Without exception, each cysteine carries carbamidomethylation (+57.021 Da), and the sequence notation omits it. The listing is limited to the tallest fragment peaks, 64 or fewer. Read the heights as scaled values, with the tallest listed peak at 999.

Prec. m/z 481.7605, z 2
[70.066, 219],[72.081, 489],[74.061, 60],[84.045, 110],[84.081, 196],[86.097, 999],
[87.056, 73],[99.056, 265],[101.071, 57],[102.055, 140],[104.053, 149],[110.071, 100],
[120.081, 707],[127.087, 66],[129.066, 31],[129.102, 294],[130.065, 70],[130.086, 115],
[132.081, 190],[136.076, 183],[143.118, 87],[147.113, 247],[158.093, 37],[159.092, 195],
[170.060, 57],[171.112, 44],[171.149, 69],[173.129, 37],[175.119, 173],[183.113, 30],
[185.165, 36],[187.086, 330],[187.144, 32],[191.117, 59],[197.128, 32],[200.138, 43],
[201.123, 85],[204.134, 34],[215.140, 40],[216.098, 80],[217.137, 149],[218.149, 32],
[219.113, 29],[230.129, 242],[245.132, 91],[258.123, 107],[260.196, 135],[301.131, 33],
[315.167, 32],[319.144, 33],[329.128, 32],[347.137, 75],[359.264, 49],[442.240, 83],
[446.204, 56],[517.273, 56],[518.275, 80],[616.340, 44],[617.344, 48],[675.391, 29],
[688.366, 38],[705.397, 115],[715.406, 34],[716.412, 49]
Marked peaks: y1+ = 147.11, y2+ = 260.20, y3+ = 359.26, y6+ = 705.40, b2+ = 258.12, y1-H2O+ = 129.10, y1-NH3+ = 130.09, y6-NH3+ = 688.37, a2+ = 230.13, int. NTM-H2O = 329.13, int. NTM = 347.14, int. NTMV = 446.20, V immonium = 72.08, T immonium = 74.06, K-NH3 immonium = 84.08, L/I immonium = 86.10, N immonium = 87.06, M immonium = 104.05, W immonium = 159.09
Candidates, best first:
  AWNTMVLK (confidence 98%)
Mods: none
Explained intensity: 46%
Backbone bonds with an ion: 4 of 7
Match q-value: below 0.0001
Taxon: Homo sapiens

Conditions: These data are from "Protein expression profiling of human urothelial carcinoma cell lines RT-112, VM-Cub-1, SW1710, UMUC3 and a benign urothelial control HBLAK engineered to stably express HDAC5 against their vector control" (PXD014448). Material from Homo sapiens was analysed. The sample: strain: RT-112; material: cultured cells; genotype: empty vector control; health: urothelial carcinoma; medium: DMEM GlutaMAX with 10% fetal calf serum. Digestion: trypsin. Run on Q Exactive, fragmented with HCD.